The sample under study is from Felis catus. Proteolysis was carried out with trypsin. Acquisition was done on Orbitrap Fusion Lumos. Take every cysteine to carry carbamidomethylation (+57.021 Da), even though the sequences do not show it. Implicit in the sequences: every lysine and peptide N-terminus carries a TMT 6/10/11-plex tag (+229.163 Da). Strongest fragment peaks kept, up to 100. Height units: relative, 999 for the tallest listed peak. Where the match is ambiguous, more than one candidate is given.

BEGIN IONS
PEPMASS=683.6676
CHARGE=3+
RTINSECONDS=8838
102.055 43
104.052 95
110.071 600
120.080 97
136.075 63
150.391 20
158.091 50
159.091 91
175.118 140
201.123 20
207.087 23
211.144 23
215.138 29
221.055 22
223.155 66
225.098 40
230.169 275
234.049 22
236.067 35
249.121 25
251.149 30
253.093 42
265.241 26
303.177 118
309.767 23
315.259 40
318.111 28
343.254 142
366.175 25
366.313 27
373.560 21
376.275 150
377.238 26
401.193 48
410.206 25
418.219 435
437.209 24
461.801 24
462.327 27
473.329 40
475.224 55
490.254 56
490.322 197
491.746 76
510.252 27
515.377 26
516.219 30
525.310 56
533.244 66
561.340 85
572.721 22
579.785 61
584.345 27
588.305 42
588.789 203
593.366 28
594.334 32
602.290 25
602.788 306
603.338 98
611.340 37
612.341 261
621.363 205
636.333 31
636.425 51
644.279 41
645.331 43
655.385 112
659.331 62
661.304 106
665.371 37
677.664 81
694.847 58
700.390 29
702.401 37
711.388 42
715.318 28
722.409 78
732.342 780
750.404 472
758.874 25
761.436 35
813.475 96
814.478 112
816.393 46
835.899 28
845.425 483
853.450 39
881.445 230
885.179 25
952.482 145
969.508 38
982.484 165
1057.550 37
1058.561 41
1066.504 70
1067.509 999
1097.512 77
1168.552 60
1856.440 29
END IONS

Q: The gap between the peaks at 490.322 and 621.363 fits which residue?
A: They sit 131.041 apart, and that matches methionine (M) (residue mass 131.040).

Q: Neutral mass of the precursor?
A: Applying (m/z − 1.00728) × 3 yields 2047.981 Da.

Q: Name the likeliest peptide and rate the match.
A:
* LFMEMADHLAQDGWR [near certain, 99%]

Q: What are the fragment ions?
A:
y1: 175.12
y3: 418.22
y4: 533.24
y5: 661.30
y6: 732.34
y7: 845.43
y8: 982.48
y8^2+: 491.75
y9: 1097.51
y10: 1168.55
b1: 343.25
b2: 490.32
b3: 621.36
b4: 750.40
b5: 881.45
b6: 952.48
b7: 1067.51
b8^2+: 602.79
b9^2+: 659.33
b10^2+: 694.85
b11^2+: 758.87
b12^2+: 816.39
y1-NH3: 158.09
y3-NH3: 401.19
y4-NH3: 516.22
y5-NH3: 644.28
y6-NH3: 715.32
b13-H2O^2+: 835.90
a1: 315.26
a2: 462.33
a3: 593.37
a4: 722.41
a5: 853.45
precursor-H2O^3+: 677.66
internal HL-CO: 223.16
internal DH-CO: 225.10
internal HL: 251.15
internal DH: 253.09
internal MAD: 318.11
internal DHL: 366.18
immonium E: 102.06
immonium M: 104.05
immonium H: 110.07
immonium F: 120.08
immonium W: 159.09
tag ion: 230.17

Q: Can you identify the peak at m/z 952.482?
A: The signal at m/z 952.482 is annotated b6: the first 6 residues (LFMEMA), charge 1+.